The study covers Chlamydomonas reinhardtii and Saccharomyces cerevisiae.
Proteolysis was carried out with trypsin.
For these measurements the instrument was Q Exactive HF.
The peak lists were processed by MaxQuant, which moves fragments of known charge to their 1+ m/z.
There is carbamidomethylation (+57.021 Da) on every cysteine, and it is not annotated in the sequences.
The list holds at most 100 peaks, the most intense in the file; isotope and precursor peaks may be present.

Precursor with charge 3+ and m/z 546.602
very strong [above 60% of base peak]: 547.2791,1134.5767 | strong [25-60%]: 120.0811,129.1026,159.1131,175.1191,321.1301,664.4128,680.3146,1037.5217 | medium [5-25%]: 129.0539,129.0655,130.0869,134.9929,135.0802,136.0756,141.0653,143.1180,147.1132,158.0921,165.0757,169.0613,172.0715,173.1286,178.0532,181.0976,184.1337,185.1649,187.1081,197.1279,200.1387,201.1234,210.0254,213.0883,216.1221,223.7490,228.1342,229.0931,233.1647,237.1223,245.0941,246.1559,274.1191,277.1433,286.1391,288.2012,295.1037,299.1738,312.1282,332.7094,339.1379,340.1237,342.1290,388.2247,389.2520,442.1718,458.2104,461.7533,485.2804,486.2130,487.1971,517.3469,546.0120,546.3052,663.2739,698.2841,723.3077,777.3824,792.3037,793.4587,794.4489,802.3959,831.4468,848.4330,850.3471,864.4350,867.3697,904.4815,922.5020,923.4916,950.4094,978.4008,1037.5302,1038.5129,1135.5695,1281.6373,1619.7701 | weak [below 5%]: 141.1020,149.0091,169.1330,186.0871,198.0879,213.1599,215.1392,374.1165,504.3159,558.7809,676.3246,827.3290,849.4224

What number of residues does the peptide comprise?
14 amino acid residues.

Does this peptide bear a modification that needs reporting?
None.

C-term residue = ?
It is arginine (R).

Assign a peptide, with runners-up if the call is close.
QGGNFPDEEFKTLR
Est. probability: 99%

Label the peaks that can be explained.
imm. F	120.0811
a2	158.0921
b2-NH3	169.0613
y1	175.1191
b2	186.0871
internal GGN	229.0931
y2	288.2012
y5(2+)	332.7094
b4-H2O	339.1379
b4-NH3	340.1237
internal PDE	342.1290
internal DEE	374.1165
y6-H2O(2+)	388.2247
y3	389.2520
y7(2+)	461.7533
b5-H2O	486.2130
b5-NH3	487.1971
y4	517.3469
y9-H2O(2+)	558.7809
y5	664.4128
b7-H2O	698.2841
y6	793.4587
b8-H2O	827.3290
y7-H2O	904.4815
y7	922.5020
y8	1037.5302
y9	1134.5767
y10	1281.6373